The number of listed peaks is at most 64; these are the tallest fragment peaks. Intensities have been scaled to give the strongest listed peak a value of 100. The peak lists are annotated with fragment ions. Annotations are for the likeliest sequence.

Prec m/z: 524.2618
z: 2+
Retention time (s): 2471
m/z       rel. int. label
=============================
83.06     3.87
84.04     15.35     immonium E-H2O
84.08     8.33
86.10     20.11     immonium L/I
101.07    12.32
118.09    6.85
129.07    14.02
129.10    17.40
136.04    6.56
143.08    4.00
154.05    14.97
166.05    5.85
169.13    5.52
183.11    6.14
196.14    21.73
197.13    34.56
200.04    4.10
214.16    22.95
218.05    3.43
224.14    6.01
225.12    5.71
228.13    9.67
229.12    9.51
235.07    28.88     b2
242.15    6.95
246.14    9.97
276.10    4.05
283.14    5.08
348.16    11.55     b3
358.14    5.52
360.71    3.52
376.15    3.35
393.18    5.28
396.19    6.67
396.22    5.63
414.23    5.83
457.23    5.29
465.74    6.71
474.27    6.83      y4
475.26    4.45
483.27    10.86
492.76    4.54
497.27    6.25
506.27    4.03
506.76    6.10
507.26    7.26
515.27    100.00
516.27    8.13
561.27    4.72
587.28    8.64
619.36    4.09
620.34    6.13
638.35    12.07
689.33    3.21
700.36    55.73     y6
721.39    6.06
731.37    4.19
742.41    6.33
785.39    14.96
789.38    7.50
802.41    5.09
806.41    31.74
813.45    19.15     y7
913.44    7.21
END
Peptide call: SM(ox)LPEGERL
Confidence: good, 90%
PTMs: oxidation on M2; Theoretical neutral mass: 1046.5066 Da; Matched intensity: 22%; Backbone bonds with an ion: 3 of 8; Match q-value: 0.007; Protein: BLOC-1-related complex subunit 5 (BORCS5, Q969J3)
Probable second peptide in the scan: QIGDKIM(ox)QV (2+), giving 118.09 = y1; 242.15 = b2; 246.14 = y2; 393.18 = y3; 506.27 = y4; 802.41 = b7; 806.41 = y7

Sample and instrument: The sample originates from Homo sapiens. Experimental condition: run type: fraction series; strain: SK-N-MC expressing HLA-A*02:01; material: cells; health: Ewing sarcoma; treatment: interferon gamma; dose: 100 IU/mL; time: 24 h; extract: HLA class I peptides (bb7.2 immunoprecipitation); fraction: 8. These are peptides measured without any protease digest. Run on Orbitrap Fusion, fragmented with HCD.